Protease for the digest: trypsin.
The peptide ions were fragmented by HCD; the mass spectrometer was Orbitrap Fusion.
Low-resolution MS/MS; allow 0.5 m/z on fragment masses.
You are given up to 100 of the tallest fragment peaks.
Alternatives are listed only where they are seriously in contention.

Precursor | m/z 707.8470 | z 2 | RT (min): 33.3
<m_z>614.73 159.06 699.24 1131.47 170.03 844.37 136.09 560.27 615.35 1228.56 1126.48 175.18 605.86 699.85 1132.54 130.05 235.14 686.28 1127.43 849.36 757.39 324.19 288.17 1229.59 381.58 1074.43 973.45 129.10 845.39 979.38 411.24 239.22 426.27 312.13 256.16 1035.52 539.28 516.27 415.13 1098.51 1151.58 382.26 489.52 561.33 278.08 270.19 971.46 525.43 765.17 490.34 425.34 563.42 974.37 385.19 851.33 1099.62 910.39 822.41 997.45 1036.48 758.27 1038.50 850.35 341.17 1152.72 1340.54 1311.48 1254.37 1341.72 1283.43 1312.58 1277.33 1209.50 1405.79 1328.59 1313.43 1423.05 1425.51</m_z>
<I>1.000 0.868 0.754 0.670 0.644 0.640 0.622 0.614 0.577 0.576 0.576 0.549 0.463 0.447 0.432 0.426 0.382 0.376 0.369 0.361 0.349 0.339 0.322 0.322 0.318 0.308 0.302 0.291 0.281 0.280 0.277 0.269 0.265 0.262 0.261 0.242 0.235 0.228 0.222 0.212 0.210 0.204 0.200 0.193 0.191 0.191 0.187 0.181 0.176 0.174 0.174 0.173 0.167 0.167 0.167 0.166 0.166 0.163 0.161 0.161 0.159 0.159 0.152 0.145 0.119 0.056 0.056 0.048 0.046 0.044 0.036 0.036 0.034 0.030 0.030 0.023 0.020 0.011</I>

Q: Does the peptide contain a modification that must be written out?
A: No.

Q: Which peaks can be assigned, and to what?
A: 614.73 y11++, 1131.47 y10+, 844.37 y7+, 1228.56 y11+, 175.18 y1+, 1132.54 y10+ 13C, 686.28 y5+, 757.39 y6+, 1229.59 y11+ 13C, 1074.43 y9+, 973.45 y8+, 845.39 y7+ 13C, 411.24 y3+, 312.13 y2+, 256.16 a2+, 539.28 y4+, 974.37 y8+ 13C, 758.27 y6+ 13C, 341.17 b3+

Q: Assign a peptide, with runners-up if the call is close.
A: WPGTESAFQVHR
Estimated confidence: very strong

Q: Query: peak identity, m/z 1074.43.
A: m/z 1074.43 represents y9+, namely the last 9 residues (TESAFQVHR), charge 1+.

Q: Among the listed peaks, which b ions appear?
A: b3.